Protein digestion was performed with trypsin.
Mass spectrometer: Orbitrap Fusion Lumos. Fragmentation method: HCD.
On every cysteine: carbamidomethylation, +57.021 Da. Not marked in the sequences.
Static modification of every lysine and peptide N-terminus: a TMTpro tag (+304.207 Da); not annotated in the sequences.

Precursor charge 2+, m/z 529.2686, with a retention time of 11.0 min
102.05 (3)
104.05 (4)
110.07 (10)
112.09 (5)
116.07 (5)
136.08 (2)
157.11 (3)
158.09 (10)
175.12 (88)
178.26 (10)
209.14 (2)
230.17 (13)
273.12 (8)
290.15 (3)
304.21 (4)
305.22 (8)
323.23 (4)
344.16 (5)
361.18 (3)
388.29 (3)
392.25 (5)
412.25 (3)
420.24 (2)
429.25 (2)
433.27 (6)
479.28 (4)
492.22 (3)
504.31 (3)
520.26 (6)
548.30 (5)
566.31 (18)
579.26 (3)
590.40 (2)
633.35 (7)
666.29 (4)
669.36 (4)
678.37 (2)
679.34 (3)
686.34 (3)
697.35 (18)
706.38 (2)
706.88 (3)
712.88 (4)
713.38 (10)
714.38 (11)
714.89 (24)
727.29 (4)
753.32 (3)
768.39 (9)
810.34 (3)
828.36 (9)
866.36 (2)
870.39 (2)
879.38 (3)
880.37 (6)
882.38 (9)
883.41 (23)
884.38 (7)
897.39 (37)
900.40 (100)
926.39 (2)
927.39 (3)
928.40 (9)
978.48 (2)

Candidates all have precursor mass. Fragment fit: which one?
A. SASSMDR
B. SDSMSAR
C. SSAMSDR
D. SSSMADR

The answer is D, SSSMADR. Count the b and y ions that match: 6 for A, 4 for B, 8 for C and 12 for D.

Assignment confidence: near certain, 99%
Marked peaks: M immonium = 104.05, R-NH3 immonium = 112.09, y1-H2O = 157.11, y1-NH3 = 158.09, y1 = 175.12, y2-NH3 = 273.12, y2 = 290.15, cleaved tag = 305.22, y3-NH3 = 344.16, y3 = 361.18, b1 = 392.25, b2 = 479.28, y4 = 492.22, parent-H2O^2 = 520.26, b3-H2O = 548.30, b3 = 566.31, y5 = 579.26, y6 = 666.29, a4 = 669.36, b4-H2O = 679.34, b4 = 697.35, b5 = 768.39, b6 = 883.41